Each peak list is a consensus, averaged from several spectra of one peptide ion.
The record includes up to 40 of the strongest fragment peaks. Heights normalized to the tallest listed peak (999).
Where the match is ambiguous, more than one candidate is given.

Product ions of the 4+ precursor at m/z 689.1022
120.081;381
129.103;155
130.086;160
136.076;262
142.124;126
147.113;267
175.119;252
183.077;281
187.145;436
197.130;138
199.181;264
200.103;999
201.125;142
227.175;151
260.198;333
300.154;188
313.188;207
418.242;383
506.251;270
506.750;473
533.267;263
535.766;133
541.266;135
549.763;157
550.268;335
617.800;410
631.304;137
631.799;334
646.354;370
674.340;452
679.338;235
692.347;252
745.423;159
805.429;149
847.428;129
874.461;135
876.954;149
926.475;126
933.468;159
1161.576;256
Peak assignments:
  175.119 y1 +R
  418.242 y4 +VSG
  533.267 y5 +D
  745.423 y7 +VL
  874.461 y8 +E
  646.354 b6
  550.268 y10-NH3²⁺
  197.130 b2-H2O
  187.145 a2
  120.081 F immonium
Possible sequences: {"LTGFLNNITLGELVNNQEVLDVSGR plus a potassium ion in place of a proton (+37.956 Da), site not determined": "good"}
Protein match: HTH-type transcriptional regulator IscR (iscR, P0AGK8)
Residues: 117-141
Taxon: Escherichia coli

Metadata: The origin of the sample is Escherichia coli. Fragment ions were generated by HCD.